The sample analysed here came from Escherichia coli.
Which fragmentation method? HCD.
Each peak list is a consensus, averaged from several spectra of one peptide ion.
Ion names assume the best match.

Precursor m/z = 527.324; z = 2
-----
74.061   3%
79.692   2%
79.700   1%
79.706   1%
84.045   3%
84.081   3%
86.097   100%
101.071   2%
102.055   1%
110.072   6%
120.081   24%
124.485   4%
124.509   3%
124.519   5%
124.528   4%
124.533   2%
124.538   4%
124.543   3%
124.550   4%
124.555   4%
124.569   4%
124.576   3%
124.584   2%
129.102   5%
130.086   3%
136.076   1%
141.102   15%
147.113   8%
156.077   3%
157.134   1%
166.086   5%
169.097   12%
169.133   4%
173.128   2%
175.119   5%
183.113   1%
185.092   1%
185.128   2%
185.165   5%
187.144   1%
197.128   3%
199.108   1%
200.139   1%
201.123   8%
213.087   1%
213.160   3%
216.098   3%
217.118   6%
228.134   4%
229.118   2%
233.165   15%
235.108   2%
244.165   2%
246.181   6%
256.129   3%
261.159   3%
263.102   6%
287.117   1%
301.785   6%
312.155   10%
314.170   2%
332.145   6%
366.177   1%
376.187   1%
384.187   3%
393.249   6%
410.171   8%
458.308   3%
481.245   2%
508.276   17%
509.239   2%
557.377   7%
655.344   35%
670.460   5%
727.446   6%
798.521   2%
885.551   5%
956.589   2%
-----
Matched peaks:
- Imm-Q-NH3, 84.045
- Imm-L/I, 86.097
- Imm-Q, 101.071
- a(2), 141.102
- b(2), 169.097
- y(1), 175.119
- a(3), 228.134
- b(3), 256.129
- b(4)-H2O, 366.177
- b(4), 384.187
- y(4), 458.308
- y(5), 557.377
- y(6), 670.460
- y(7), 798.521
- y(8), 885.551
- y(9), 956.589
Match: PASQIVAIVR (99%)
Modified residues: none | Theoretical neutral mass: 1052.6342 Da | Intensity explained: 38% | Bond coverage: 7 of 9 | Residues the ladder does not order: A7-V9